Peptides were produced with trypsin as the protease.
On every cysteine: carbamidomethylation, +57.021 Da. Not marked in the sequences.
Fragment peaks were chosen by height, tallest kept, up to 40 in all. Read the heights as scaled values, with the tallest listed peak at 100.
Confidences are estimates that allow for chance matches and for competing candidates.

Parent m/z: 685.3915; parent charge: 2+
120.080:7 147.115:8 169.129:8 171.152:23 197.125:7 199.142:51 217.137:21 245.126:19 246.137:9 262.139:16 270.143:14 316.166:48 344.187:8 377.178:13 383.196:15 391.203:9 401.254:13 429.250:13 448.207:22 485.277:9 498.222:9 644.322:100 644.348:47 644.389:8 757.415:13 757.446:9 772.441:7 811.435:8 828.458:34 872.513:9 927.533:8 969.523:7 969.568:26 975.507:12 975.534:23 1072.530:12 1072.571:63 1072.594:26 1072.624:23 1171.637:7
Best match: VVVPFAIPVADDK
Estimated probability: 99%
Modifications: none | Intensity explained: 57% | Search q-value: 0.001 | Measured neutral mass: 1368.768 Da | Stretches of unproven order: P8-V9, A10-D11
Annotated peaks: 120.080: imm F, 147.115: y1, 171.152: a2, 199.142: b2, 262.139: y2, 316.166: internal PFA, 383.196: internal PVAD, 429.250: internal PFAI, 448.207: y4, 498.222: internal PVADD, 644.322: y6, 757.415: y7, 811.435: y8-NH3, 828.458: y8, 975.507: y9, 1072.571: y10, 1171.637: y11